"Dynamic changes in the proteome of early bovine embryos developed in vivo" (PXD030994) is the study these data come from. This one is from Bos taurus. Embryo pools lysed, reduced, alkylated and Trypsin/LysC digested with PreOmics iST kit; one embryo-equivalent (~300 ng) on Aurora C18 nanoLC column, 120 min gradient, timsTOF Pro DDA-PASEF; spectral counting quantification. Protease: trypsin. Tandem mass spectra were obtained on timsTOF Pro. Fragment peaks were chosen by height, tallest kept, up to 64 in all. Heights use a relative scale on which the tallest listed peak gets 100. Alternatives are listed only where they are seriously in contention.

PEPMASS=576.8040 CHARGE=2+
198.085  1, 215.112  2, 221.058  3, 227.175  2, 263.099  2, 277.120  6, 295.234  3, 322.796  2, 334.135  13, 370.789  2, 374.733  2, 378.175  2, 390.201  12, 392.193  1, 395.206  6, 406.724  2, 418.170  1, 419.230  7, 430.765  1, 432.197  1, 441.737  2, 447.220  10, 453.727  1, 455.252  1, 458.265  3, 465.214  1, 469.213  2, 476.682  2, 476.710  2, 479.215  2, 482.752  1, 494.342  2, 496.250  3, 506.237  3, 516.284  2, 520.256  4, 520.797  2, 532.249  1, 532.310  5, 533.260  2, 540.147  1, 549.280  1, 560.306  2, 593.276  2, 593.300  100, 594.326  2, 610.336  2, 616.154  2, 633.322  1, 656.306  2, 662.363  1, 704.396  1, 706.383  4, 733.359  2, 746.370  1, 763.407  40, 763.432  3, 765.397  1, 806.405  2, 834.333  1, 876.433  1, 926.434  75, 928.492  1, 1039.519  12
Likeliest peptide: LLM[+31.9898]GLPTYGR
Conf.: 0.90
PTMs: dioxidation on M3 | Error: -6.4 ppm | Share of listed intensity explained: 78% | Bond coverage: 7 of 9 | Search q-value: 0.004 | Species: Bos taurus | Neutral mass: 1151.593 Da | Order not shown by the fragments: Y8-R10
Labelled peaks: {"215.112": "y2-NH3", "221.058": "int M[+31.9898]G", "227.175": "b2", "277.120": "int LM[+31.9898]", "378.175": "y3-NH3", "390.201": "b3", "395.206": "y3", "419.230": "a4", "447.220": "b4", "479.215": "y4-NH3", "496.250": "y4", "520.256": "y9++", "532.310": "a5", "560.306": "b5", "593.300": "y5", "706.383": "y6", "746.370": "y7-NH3", "763.407": "y7", "926.434": "y8", "1039.519": "y9"}